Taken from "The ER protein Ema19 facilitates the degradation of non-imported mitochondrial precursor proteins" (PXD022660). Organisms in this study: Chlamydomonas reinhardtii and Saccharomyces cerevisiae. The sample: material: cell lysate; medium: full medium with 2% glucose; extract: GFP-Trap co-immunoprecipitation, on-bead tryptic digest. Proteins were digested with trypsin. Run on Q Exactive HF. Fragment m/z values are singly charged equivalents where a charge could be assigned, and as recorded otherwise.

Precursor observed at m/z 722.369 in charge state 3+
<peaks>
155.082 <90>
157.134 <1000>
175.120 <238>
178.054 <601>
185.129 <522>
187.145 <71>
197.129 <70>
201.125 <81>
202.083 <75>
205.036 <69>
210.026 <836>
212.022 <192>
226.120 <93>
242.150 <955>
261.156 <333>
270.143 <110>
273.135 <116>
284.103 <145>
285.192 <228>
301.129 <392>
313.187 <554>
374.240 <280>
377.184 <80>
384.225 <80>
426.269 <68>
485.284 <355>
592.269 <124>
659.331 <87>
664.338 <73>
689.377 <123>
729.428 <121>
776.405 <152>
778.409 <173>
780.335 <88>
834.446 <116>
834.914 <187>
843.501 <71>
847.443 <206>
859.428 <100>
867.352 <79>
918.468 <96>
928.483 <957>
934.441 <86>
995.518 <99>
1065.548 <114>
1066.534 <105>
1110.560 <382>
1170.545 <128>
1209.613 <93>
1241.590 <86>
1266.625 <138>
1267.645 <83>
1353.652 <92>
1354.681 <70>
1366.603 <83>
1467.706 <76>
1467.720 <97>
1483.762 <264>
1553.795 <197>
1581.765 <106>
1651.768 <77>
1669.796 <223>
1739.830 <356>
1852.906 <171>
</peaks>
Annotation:
  261.156 y2+
  374.240 y3+
  729.428 y6+
  995.518 y8+
  1110.560 y9+
  1209.613 y10+
  1266.625 y11+
  1353.652 y12+
  1467.720 y13+
  1581.765 y14+
  834.914 y15++
  1739.830 y16+
  1852.906 y17+
  185.129 b2+
  242.150 b3+
  313.187 b4+
  426.269 b5+
  1651.768 y15-NH3+
  157.134 a2+
  285.192 a4+
  202.083 int SN
Best match: AIGALASNNSGVDEHNQILNK, 0.99
Mods: none; Elemental formula: C90H149N29O33; Bonds covered: 15 of 20; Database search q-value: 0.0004; From protein: U3 small nucleolar RNA-associated protein 10 (UTP10, P42945); Taxon: Saccharomyces cerevisiae; Precursor neutral mass: 2164.085 Da; Order not shown by the fragments: A1-I2, E14-H15, N16-I18, N20-K21